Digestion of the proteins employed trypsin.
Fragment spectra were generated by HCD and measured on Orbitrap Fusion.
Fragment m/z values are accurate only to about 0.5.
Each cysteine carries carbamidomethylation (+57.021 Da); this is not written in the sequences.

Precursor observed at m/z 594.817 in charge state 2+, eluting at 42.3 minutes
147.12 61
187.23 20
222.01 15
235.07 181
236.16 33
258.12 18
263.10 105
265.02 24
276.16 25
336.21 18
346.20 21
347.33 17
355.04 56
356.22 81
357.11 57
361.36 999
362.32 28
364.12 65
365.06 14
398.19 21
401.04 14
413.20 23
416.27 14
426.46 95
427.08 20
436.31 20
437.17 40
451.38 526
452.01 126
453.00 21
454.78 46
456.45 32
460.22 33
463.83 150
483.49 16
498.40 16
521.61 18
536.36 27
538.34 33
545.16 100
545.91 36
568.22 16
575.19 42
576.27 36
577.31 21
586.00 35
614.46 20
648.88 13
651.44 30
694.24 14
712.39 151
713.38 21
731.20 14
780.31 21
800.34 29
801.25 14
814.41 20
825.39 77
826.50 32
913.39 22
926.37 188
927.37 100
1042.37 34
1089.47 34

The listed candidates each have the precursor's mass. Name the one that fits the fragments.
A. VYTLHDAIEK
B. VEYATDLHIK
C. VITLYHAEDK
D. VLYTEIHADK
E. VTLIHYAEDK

A fits best.

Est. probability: 99%
Ion assignments: {"y1": 147.12, "a2": 235.07, "b2": 263.10, "y2": 276.16, "b3-H2O": 346.20, "b3": 364.12, "b3 iso1": 365.06, "y7++": 413.20, "y4": 460.22, "y8++": 463.83, "y9++": 545.16, "y5": 575.19, "y6": 712.39, "y6 iso1": 713.38, "b7": 800.34, "b7 iso1": 801.25, "y7": 825.39, "y7 iso1": 826.50, "b8": 913.39, "y8": 926.37, "y8 iso1": 927.37, "b9": 1042.37, "y9": 1089.47}